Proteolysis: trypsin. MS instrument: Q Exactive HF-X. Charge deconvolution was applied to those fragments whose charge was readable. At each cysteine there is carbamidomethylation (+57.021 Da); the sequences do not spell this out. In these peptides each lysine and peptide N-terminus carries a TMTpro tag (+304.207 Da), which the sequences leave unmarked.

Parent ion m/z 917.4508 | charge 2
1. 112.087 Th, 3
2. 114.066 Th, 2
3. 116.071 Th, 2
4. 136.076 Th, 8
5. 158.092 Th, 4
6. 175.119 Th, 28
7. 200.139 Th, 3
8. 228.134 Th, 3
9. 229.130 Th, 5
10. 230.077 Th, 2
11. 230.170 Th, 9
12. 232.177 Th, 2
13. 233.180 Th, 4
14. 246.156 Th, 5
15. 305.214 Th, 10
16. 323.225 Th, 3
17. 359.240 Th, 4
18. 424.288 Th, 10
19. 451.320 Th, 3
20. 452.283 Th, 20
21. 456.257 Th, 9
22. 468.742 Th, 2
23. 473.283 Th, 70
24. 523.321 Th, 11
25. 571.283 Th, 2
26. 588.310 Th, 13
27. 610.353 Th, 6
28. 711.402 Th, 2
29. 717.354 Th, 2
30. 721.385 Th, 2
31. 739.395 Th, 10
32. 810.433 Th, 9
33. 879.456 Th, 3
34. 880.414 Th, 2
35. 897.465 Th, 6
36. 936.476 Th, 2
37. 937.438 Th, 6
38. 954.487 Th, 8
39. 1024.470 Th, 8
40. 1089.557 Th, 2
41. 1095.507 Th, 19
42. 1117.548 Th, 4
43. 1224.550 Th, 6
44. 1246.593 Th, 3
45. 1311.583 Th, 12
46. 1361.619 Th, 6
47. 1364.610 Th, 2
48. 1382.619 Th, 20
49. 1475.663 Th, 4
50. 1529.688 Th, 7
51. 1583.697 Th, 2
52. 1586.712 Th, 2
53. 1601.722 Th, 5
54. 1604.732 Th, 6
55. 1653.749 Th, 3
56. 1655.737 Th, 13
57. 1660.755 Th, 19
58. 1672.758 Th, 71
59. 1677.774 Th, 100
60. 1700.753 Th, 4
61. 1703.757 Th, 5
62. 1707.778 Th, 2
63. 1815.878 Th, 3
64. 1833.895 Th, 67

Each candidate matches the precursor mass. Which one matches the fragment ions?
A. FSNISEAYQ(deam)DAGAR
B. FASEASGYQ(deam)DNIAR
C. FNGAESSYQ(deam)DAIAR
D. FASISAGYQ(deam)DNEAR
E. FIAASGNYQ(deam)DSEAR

B, which is FASEASGYQ(deam)DNIAR.

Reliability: near certain, 99%
What each peak is: 112.087 is imm R-NH3, 136.076 is imm Y, 158.092 is y1-NH3, 175.119 is y1, 200.139 is int. NI-CO, 228.134 is int. NI, 229.130 is y2-NH3, 230.077 is int. DN, 246.156 is y2, 305.214 is intact tag, 359.240 is y3, 424.288 is a1, 452.283 is b1, 456.257 is y4-NH3, 473.283 is y4, 523.321 is b2, 571.283 is y5-NH3, 588.310 is y5, 610.353 is b3, 711.402 is a4, 717.354 is y6, 721.385 is b4-H2O, 739.395 is b4, 810.433 is b5, 879.456 is b6-H2O, 880.414 is y7, 897.465 is b6, 936.476 is b7-H2O, 937.438 is y8, 954.487 is b7, 1024.470 is y9, 1089.557 is a8, 1095.507 is y10, 1117.548 is b8, 1224.550 is y11, 1246.593 is b9, 1311.583 is y12, 1361.619 is b10, 1364.610 is y13-H2O, 1382.619 is y13, 1475.663 is b11, 1833.895 is precursor